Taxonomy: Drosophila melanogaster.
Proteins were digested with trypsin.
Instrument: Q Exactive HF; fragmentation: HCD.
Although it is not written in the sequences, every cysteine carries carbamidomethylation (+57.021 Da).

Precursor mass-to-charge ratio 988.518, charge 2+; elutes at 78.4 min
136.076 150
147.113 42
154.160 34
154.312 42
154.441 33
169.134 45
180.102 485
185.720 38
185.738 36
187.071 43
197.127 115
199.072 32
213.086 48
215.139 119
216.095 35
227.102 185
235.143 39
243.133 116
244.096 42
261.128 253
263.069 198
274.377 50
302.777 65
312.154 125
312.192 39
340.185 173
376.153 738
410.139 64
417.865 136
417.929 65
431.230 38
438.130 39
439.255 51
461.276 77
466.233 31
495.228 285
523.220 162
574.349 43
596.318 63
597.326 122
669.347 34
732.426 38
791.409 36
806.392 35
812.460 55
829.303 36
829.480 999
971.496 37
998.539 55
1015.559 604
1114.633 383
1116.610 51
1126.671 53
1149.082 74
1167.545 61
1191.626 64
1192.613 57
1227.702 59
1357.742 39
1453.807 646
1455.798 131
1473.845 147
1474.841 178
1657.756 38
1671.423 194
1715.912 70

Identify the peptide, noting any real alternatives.
LM[+15.9949]DFPEIVWPSALNSLK - 99%

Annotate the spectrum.
y8 829.480
b3 376.153
y13 1453.807
y9 1015.559
y10 1114.633
a4 495.228
b2 261.128
int. M[+15.9949]D 263.069
int. PE 227.102
int. PEI 340.185
b4 523.220
b3-CH4SO 312.154
int. EI-CO 215.139
int. EI 243.133
b2-CH4SO 197.127
y4 461.276
y15 1715.912
int. M[+15.9949]DF 410.139
y11 1227.702
y8-NH3 812.460
y9-NH3 998.539
int. PEIV 439.255
y5 574.349
y1 147.113
y7 732.426